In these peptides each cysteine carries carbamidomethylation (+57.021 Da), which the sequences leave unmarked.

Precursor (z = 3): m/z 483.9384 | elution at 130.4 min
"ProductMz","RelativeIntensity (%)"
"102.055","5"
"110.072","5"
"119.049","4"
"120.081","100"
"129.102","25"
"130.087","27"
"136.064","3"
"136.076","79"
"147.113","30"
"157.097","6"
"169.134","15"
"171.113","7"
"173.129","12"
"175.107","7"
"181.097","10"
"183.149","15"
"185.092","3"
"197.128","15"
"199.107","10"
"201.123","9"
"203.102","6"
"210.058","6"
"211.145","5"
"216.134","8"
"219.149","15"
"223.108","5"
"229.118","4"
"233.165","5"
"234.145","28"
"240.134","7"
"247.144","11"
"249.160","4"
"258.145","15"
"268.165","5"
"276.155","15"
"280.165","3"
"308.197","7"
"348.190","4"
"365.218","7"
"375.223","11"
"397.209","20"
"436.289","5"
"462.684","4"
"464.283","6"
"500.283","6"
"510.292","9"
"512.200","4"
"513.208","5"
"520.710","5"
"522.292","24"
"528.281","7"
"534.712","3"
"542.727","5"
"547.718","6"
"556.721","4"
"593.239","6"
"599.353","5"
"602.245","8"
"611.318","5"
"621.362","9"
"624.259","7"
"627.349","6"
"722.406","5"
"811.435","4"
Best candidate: VPPLGYTTVFVEK
ID confidence: 99%
Precursor error: +1.3 ppm | Matched intensity: 73% | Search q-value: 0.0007 | Protein: Alpha-mannosidase (aman-1, Q20829) | Location: 542-554 | Order not fixed by the main ion series: V1-P2, P3-G5
Assignments:
- 102.055: imm E
- 120.081: imm F
- 129.102: y1-H2O
- 130.087: y1-NH3
- 136.076: imm Y
- 147.113: y1
- 169.134: a2
- 171.113: int. LG
- 173.129: int. TV-CO
- 175.107: int. TT-CO
- 183.149: int. PL-CO
- 185.092: int. TT-H2O
- 197.128: b2
- 201.123: int. TV
- 203.102: int. TT
- 211.145: int. PL
- 219.149: int. VF-CO
- 229.118: int. VE
- 247.144: int. VF
- 258.145: y2-H2O
- 268.165: int. PLG
- 276.155: y2
- 308.197: int. PPL
- 348.190: int. TVF
- 365.218: int. PPLG
- 375.223: y3
- 436.289: a5
- 464.283: b5
- 522.292: y4
- 528.281: int. PPLGY
- 599.353: a6
- 621.362: y5
- 627.349: b6
- 722.406: y6
- 811.435: b8-H2O

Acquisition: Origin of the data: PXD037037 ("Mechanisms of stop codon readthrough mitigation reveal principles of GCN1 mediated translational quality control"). Species listed for the study: Caenorhabditis elegans and Homo sapiens. Peptides were produced with trypsin as the protease. Instrument = Q Exactive HF; fragmentation = HCD.